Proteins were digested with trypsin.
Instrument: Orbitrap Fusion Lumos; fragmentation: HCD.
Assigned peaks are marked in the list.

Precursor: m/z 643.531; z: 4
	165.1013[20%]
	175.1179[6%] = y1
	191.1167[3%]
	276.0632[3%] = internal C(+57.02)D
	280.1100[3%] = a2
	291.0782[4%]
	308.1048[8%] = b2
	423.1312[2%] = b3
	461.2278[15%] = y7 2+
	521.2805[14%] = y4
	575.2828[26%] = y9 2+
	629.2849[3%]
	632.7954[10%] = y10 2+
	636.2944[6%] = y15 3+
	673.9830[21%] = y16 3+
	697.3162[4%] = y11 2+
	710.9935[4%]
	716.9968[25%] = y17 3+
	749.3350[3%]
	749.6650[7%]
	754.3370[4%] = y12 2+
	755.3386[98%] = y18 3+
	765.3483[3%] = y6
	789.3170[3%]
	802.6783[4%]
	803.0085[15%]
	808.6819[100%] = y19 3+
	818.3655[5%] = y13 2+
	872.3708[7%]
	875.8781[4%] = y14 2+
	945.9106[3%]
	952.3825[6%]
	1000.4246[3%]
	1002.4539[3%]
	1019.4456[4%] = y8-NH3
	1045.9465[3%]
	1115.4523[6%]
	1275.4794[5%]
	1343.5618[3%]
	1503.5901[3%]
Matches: {"FC(+57.02)DELRDQNEDIDREDFAQR": "confident, 99%"}
Explained intensity: 77% | Order taken from the database: I12-D13, E15-D16, F17-Q19